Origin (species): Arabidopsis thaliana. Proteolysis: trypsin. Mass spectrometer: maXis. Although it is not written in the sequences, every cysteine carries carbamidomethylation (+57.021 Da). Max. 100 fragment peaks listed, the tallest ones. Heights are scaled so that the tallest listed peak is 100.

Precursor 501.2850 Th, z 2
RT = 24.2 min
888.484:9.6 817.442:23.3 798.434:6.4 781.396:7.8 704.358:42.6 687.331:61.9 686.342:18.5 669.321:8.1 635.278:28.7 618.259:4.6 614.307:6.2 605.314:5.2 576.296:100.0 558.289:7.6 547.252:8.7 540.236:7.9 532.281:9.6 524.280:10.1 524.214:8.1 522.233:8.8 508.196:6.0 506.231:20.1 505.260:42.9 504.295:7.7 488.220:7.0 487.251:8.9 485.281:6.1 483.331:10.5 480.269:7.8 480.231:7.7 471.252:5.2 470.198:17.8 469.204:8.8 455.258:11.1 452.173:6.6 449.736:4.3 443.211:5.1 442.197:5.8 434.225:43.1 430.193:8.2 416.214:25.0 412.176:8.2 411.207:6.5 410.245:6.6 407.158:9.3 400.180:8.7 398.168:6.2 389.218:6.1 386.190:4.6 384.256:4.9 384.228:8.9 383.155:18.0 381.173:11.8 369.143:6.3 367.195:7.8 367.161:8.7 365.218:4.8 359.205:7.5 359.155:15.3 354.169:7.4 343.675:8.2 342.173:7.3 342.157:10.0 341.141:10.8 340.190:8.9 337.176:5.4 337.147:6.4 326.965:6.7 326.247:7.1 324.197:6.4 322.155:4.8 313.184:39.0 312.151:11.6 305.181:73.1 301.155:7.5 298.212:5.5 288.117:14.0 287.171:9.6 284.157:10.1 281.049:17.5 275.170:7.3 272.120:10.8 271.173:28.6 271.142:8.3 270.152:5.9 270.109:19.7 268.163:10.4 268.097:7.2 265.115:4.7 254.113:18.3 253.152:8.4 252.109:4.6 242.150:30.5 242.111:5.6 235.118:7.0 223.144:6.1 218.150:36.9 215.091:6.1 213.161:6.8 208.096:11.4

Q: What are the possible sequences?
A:
1) LALQAAESAK [0.99]

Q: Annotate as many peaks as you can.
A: 218.150 y(2), 305.181 y(3), 434.225 y(4), 505.260 y(5), 576.296 y(6), 704.358 y(7), 817.442 y(8), 888.484 y(9), 298.212 b(3), 287.171 y(3)-H2O, 416.214 y(4)-H2O, 487.251 y(5)-H2O, 558.289 y(6)-H2O, 686.342 y(7)-H2O, 687.331 y(7)-NH3, 343.675 y(7)-H2O++, 270.109 internal-AES-H2O, 271.142 internal-QAA, 288.117 internal-AES, 359.155 internal-AAES, 400.180 internal-QAAE

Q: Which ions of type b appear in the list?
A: b3.

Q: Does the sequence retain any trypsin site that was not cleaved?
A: Zero missed sites.

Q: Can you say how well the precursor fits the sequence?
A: The m/z should be 501.2849 in theory, so the error is +0.1 ppm.

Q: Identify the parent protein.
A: ABC transporter F family member 4 (ABCF4, Q9M1H3), residues 119 to 128; it is shared, with other genes numbering 1.